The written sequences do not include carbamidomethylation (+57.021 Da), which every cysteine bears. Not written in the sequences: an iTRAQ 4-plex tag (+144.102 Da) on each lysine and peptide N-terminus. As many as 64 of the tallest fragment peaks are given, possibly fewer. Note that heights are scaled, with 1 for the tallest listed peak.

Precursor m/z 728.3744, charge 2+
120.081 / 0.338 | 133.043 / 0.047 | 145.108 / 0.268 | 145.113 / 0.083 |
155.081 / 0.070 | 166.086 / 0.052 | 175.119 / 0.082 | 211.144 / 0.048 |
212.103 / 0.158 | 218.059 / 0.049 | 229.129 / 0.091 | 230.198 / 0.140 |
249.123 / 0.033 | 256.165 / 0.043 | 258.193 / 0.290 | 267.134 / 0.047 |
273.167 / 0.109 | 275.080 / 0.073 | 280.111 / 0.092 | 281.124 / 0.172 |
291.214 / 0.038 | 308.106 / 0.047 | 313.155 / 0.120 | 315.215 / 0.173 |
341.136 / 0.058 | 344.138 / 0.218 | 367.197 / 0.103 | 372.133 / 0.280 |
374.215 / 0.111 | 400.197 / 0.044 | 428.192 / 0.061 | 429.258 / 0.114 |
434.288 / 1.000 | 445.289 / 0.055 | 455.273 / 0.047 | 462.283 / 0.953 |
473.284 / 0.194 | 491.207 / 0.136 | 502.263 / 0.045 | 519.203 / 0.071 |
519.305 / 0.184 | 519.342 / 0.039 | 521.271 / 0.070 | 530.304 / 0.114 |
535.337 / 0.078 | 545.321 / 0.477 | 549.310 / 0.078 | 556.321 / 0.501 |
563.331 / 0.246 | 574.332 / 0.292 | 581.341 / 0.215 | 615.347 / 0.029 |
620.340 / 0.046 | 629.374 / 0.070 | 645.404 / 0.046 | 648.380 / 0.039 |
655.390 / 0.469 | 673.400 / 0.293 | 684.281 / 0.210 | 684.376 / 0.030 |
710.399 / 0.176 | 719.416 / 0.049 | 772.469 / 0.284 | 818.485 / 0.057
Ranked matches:
  QTVTVVPGGCFF (99%)
PTMs: only the fixed ones
Molecular formula: C64[13C]3H102N15[15N]O18S
Precursor mass error: -0.5 ppm
Explained intensity: 39%
Cleavages seen: 8 of 11
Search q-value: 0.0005
What each peak is:
120.081 / 0.338 (imm F) | 133.043 / 0.047 (imm C(cam)) | 145.108 / 0.268 (cleaved tag) | 145.113 / 0.083 (?) |
155.081 / 0.070 (?) | 166.086 / 0.052 (y(1)) | 175.119 / 0.082 (?) | 211.144 / 0.048 (?) |
212.103 / 0.158 (internal PGG) | 218.059 / 0.049 (?) | 229.129 / 0.091 (?) | 230.198 / 0.140 (?) |
249.123 / 0.033 (?) | 256.165 / 0.043 (?) | 258.193 / 0.290 (?) | 267.134 / 0.047 (?) |
273.167 / 0.109 (b(1)) | 275.080 / 0.073 (internal GGC) | 280.111 / 0.092 (?) | 281.124 / 0.172 (?) |
291.214 / 0.038 (?) | 308.106 / 0.047 (?) | 313.155 / 0.120 (y(2)) | 315.215 / 0.173 (?) |
341.136 / 0.058 (?) | 344.138 / 0.218 (?) | 367.197 / 0.103 (?) | 372.133 / 0.280 (internal PGGC) |
374.215 / 0.111 (b(2)) | 400.197 / 0.044 (?) | 428.192 / 0.061 (?) | 429.258 / 0.114 (?) |
434.288 / 1.000 (?) | 445.289 / 0.055 (a(3)) | 455.273 / 0.047 (b(3)-H2O) | 462.283 / 0.953 (?) |
473.284 / 0.194 (b(3)) | 491.207 / 0.136 (?) | 502.263 / 0.045 (?) | 519.203 / 0.071 (internal PGGCF) |
519.305 / 0.184 (?) | 519.342 / 0.039 (?) | 521.271 / 0.070 (?) | 530.304 / 0.114 (?) |
535.337 / 0.078 (?) | 545.321 / 0.477 (?) | 549.310 / 0.078 (?) | 556.321 / 0.501 (b(4)-H2O) |
563.331 / 0.246 (?) | 574.332 / 0.292 (b(4)) | 581.341 / 0.215 (?) | 615.347 / 0.029 (?) |
620.340 / 0.046 (?) | 629.374 / 0.070 (?) | 645.404 / 0.046 (a(5)) | 648.380 / 0.039 (?) |
655.390 / 0.469 (b(5)-H2O) | 673.400 / 0.293 (b(5)) | 684.281 / 0.210 (y(6)) | 684.376 / 0.030 (?) |
710.399 / 0.176 (?) | 719.416 / 0.049 (?) | 772.469 / 0.284 (b(6)) | 818.485 / 0.057 (?)

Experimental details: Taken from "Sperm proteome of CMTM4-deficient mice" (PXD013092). Sample species: Mus musculus. Recorded for this sample: material: sperm; itraq mix: Cmtm4 knockout and wild type. The proteins underwent trypsin digestion. Which instrument? Q Exactive.